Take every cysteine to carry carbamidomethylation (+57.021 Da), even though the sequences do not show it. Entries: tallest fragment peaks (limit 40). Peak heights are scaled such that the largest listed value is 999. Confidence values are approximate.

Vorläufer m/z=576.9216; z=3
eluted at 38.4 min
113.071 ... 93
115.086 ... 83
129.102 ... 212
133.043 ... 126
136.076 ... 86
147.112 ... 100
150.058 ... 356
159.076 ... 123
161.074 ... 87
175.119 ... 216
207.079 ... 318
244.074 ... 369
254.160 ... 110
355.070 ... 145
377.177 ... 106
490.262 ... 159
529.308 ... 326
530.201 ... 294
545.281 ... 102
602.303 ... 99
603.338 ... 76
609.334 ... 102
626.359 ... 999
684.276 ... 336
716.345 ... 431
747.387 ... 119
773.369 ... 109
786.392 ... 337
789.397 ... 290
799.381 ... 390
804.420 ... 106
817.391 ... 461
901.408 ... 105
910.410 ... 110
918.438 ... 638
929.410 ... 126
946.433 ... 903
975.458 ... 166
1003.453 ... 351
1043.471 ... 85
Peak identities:
* 175.119 = y1 +R
* 377.177 = y3 +SD
* 490.262 = y4 +I
* 804.420 = y8
* 946.433 = y9-H2O
* 684.276 = y13-NH3++
* 133.043 = imm C(cam)
Top candidate: KDTESGM[Oxidation]CGGSIISDR (0.90)
Mods: oxidation on M7
Elemental formula: C66H113N21O29S2
Error: -1.4 ppm
Intensity explained: 20%
Bond coverage: 4 of 15
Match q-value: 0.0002
Observed mass: 1727.743 Da
Stretches of unproven order: K1-C8, G9-I12, S14-D15

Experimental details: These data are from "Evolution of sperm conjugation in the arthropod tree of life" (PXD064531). Digestion enzyme: trypsin. The measurements were made on Orbitrap Fusion Lumos.